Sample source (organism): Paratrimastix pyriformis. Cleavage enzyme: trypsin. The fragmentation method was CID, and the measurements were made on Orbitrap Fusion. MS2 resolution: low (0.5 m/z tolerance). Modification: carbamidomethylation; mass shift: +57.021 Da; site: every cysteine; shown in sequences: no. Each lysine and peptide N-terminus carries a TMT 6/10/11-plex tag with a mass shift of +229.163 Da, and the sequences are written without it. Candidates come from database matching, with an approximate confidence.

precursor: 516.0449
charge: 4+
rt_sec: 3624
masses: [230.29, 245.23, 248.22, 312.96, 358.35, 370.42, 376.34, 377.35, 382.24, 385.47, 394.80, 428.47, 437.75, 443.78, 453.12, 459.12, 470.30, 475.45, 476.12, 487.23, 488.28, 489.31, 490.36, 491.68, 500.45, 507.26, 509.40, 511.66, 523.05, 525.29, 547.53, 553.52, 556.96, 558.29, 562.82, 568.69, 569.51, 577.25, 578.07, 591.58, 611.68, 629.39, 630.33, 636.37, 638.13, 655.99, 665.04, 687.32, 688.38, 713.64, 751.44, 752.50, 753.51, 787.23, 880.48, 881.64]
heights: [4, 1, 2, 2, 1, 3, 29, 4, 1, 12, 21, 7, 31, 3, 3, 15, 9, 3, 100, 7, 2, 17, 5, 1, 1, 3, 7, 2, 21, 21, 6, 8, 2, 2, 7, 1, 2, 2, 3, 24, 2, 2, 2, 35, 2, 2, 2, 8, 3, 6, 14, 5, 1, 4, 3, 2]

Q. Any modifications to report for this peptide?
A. None.

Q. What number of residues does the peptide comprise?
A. The peptide has 11 residues.

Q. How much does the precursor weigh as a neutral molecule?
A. Multiplying (m/z − 1.00728) by 4 gives a neutral mass of 2060.150 Da.

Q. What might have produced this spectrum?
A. QEAEKHEDFIK (0.99)

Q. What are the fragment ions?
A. 476.12 (b8+++); 636.37 (y3); 437.75 (b7+++); 376.34 (y1 or y4++); 591.58 (b6++); 523.05 (b5++); 394.80 (b6+++); 489.31 (y2); 459.12 (y7+++ or a2); 751.44 (y4); 687.32 (b4); 509.40 (y6++); 487.23 (b2); 490.36 (y2 isotope); 688.38 (b4 isotope); 880.48 (y5); 488.28 (b2 isotope); 881.64 (y5 isotope)

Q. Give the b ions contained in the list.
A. b2, b4, b5, b6, b7 and b8.

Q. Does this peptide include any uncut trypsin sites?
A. Missed cleavages: 1; C-terminal to K5.

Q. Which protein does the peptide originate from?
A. Cullin-associated NEDD8-dissociated protein 1 (PAPYR_1660, A0ABQ8UUC3), residues 1239 to 1249.